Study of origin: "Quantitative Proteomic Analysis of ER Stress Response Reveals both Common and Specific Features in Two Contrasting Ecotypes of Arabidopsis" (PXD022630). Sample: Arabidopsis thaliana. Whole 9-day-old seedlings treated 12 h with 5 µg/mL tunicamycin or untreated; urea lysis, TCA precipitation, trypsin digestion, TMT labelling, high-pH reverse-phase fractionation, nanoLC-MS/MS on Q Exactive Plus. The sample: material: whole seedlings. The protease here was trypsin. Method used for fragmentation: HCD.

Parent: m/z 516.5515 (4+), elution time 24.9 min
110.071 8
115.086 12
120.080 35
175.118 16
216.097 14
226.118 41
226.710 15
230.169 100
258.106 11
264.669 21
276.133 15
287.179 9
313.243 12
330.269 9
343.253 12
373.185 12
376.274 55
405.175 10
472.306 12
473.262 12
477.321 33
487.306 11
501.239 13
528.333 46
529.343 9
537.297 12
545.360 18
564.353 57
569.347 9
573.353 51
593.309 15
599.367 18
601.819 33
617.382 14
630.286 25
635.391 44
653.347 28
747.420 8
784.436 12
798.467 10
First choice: TNK(+229.16)PQFQEIIASTK(+229.16) (almost certain, 99%)
Modifications: a TMT 6/10/11-plex tag on K3 and a TMT 6/10/11-plex tag on K14 | Formula: C87[13C]8H157N21[15N]2O27 | Matched intensity: 71%
Labelled peaks: whole tag at 230.169 | y3 at 564.353 | y1 at 376.274 | b3 at 573.353 | y4 at 635.391 | internal-PQ at 226.118 | F immonium at 120.080 | b8^2 at 601.819 | y2 at 477.321 | internal-PQFQE at 630.286 | a3 at 545.360 | b8-NH3^2 at 593.309 | internal-QF at 276.133 | b2 at 216.097 | y4-H2O at 617.382 | internal-PQFQ at 501.239 | internal-NK(+229.16) at 472.306 | internal-PQF at 373.185 | b7^2 at 537.297 | internal-QE at 258.106 | internal-FQE at 405.175 | b5 at 798.467 | b3^2 at 287.179